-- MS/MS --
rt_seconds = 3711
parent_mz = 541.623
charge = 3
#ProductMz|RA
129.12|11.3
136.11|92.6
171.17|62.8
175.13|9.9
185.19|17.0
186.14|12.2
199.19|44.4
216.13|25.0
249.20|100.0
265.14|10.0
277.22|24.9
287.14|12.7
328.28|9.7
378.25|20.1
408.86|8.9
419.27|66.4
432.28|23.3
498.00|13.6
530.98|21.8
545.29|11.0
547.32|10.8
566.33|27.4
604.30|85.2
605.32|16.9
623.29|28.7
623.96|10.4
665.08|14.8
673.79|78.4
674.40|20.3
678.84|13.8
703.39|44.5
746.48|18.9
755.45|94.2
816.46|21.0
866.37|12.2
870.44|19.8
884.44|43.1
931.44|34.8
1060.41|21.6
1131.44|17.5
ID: IYTNAEDLVGKPFR (99%)
Molecular formula: C74H115N19O22
Bonds covered: 12 of 13
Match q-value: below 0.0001
Precursor neutral mass: 1621.847 Da
Order not fixed by the main ion series: P12-F13
Peak annotations: y1 at 175.13; y3 at 419.27; y4 at 547.32; y5 at 604.30; y6 at 703.39; y7 at 816.46; y7^2 at 408.86; y8 at 931.44; y9 at 1060.41; y9^2 at 530.98; y10 at 1131.44; y10^2 at 566.33; y11^2 at 623.29; y12^2 at 673.79; y13^2 at 755.45; b2 at 277.22; b3 at 378.25; y13-H2O^2 at 746.48; b5-H2O at 545.29; a2 at 249.20; Y immonium at 136.11; y5+i at 605.32

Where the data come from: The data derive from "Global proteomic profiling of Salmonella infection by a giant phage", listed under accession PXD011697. Sample organism: Salmonella phage SPN3US. Protease for the digest: trypsin. Spectrometer: Orbitrap Fusion Lumos. Fragment m/z values are accurate only to about 0.5.